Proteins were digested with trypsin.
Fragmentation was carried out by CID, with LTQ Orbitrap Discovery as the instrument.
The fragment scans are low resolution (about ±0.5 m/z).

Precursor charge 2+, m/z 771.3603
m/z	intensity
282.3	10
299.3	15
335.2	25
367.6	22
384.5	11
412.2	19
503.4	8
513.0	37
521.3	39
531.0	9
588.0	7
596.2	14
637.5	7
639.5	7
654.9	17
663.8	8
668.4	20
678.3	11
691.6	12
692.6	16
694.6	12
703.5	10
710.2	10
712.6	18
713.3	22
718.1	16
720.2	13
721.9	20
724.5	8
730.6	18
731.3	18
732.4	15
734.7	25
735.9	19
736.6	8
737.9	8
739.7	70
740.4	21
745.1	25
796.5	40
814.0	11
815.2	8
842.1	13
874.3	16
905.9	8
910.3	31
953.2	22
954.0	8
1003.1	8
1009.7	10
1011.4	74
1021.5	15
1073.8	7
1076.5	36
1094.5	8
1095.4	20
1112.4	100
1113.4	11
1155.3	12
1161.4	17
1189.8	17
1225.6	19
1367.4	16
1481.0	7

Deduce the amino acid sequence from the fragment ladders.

With m/z 771.3603 and charge 2+, the precursor has a neutral mass of 1540.706 Da.

The y ions, taken from the C-terminus, build up from water plus a proton (19.018):
y2 335.2: +316.2 = a gap (could be C(+57.02) + R, in either order)
y? 521.3: +186.1 = a gap (could be W, or A + D, or E + G, or S + V, in either order)
y? 668.4: +147.1 = a gap consistent with F, or M(+15.99)
y? 796.5: +128.1 = K/Q
y? 910.3: +113.8 = N
y? 1011.4: +101.1 = T
y? 1112.4: +101.0 = T
y? 1225.6: +113.2 = L/I
Difference between MH+ and the last y ion: 316.1 = a gap (could be C(+57.02) + R, in either order)

b ions: N-terminus first, starting mass one proton (1.007):
b? 874.3: +873.3 = residues left unassigned
b? 1021.5: +147.2 = a gap consistent with F, or M(+15.99)
b? 1367.4: +345.9 = a gap (could be C(+57.02) + W, in either order)
How far from the last b ion to MH+ minus water? 156.3 = R

b 1367.4 plus y 335.2 differs from the neutral mass plus two protons by 159.9 = C(+57.02)

Result: {316.1}LTTN(K/Q){147.2}{186.1}C(cam)R, incomplete where a mass is shown. Read L as L or I.

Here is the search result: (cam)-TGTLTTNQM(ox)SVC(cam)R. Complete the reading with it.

- (cam)-TGT: calculated 316.138, observed 316.1
- M(ox): calculated 147.035, observed 147.2
- SV: calculated 186.100, observed 186.1
Total: 1540.697 Da calculated, 1540.706 Da from the precursor.

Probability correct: 85%
Ions assigned: 299.3 = b3-H2O+ | 335.2 = y2+ | 412.2 = b4-H2O+ | 503.4 = a5+ or y4-H2O+ | 521.3 = y4+ | 663.8 = y11++ | 668.4 = y5+ | 692.6 = y12++ | 796.5 = y6+ | 874.3 = b8+ | 910.3 = y7+ | 1011.4 = y8+ | 1021.5 = b9+ | 1094.5 = y9-H2O+ | 1095.4 = y9-NH3+ | 1112.4 = y9+ | 1113.4 = y9+ isotope | 1225.6 = y10+ | 1367.4 = b12+